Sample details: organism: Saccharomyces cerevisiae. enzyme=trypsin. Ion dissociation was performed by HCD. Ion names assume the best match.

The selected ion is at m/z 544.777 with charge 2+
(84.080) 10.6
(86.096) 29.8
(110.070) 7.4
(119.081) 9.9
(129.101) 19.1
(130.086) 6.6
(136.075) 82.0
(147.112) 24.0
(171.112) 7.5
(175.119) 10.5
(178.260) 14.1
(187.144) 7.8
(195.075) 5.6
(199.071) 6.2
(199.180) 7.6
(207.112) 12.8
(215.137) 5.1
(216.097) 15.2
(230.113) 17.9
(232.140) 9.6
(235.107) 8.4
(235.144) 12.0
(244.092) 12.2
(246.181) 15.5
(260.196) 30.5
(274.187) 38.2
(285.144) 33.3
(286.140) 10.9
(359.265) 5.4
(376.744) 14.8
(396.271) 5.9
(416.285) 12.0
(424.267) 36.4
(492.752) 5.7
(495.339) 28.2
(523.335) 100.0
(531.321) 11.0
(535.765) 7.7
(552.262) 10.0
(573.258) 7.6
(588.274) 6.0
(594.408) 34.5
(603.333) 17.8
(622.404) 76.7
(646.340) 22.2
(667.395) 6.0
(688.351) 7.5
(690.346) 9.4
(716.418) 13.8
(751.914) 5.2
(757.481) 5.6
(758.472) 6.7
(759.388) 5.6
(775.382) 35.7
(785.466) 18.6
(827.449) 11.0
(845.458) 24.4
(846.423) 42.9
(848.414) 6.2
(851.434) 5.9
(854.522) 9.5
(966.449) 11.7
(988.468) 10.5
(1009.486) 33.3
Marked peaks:
y1	147.112
y2	260.196
y3	359.265
y5	603.333
y6	716.418
y7	845.458
b2	244.092
y1-H2O	129.101
y1-NH3	130.086
y7-H2O	827.449
a2	216.097
immonium K-NH3	84.080
immonium L/I	86.096
Interpretation: NEEIEDVLK
How sure: secure
Alternatives: none found
Elemental formula: C46H77N11O19 | Calculated monoisotopic mass: 1087.5397 Da | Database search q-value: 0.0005 | Order not shown by the fragments: N1-E2, E5-D6